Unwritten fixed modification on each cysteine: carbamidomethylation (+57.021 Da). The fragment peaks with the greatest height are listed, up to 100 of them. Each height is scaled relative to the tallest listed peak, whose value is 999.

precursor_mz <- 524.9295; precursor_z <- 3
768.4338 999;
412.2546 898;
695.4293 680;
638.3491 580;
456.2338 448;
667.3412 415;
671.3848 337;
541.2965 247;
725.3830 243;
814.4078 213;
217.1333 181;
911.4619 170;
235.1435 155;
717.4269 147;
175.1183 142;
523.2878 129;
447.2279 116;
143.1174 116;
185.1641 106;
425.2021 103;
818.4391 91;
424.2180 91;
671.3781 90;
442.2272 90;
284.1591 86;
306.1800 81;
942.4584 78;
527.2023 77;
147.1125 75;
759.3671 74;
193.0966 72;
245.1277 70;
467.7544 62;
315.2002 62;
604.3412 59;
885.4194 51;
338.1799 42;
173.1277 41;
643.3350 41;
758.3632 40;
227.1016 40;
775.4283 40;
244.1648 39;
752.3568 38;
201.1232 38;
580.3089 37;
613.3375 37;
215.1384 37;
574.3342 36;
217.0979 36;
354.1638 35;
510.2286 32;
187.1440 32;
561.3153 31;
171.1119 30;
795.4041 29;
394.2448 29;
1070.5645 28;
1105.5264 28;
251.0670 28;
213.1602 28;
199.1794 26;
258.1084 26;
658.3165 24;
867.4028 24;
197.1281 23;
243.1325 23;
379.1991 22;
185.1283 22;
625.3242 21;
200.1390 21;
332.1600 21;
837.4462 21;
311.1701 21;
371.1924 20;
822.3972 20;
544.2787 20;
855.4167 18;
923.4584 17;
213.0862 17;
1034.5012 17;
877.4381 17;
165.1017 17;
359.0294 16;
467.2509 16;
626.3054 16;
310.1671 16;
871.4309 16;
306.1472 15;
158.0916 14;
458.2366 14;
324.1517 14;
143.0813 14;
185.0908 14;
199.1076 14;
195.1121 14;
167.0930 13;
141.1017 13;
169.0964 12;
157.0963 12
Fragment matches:
- 412.2546: y4
- 638.3491: y6
- 541.2965: b5
- 725.3830: y7
- 523.2878: b5-H2O
- 425.2021: b4-NH3
- 424.2180: b4-H2O
- 442.2272: b4
- 147.1125: y1
- 315.2002: y3
- 885.4194: y8
- 201.1232: y2-NH3
- 354.1638: b3-NH3
- 394.2448: y4-H2O
- 258.1084: b2
- 867.4028: y8-H2O
- 200.1390: y2-H2O
- 311.1701: y6-NH3^2+
- 371.1924: b3
Call: QELAVFCSPEPPAK
Assignment confidence: 99%
Calculated mass: 1571.7654 Da; Error: +0.8 ppm; Explained intensity: 30%; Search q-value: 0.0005; Protein: Talin-1 (TLN1, Q9Y490); Location: 2155-2168; Neutral mass: 1571.767 Da; Residues whose order the peaks leave open: Q1-E2, P9-E10, P12-A13

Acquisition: The sample derives from Homo sapiens. Experimental condition: material: kidney glomeruli (laser-microdissected, FFPE biopsy); clinical group: control (time zero kidney transplant). The protein sample was treated with trypsin for digestion. Mass spectrometer used: Q Exactive.